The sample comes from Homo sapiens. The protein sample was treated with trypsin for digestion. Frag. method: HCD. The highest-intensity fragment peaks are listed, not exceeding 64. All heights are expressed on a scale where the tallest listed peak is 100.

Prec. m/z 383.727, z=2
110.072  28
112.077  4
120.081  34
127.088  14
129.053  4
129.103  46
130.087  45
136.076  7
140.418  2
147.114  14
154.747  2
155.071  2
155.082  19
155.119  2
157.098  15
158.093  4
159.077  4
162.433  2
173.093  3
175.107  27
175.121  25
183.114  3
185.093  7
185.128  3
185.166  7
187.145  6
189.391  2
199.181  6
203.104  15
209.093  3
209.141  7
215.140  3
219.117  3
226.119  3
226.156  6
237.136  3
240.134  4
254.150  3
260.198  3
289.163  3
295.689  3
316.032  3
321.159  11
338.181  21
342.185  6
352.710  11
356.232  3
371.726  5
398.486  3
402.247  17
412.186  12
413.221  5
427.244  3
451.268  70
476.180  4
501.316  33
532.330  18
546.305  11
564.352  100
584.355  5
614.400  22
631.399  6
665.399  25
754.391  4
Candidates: {"TTILYR": "99%"}
PTMs: none
Calculated mass: 765.4385 Da
Backbone bonds with an ion: 5 of 5
Precursor neutral mass: 765.439 Da
Annotation: 136.076 = imm(Y), 158.093 = y1-NH3, 175.107 = a2, 175.121 = y1, 185.093 = b2-H2O, 203.104 = b2, 321.159 = y2-NH3, 338.181 = y2, 451.268 = y3, 564.352 = y4, 665.399 = y5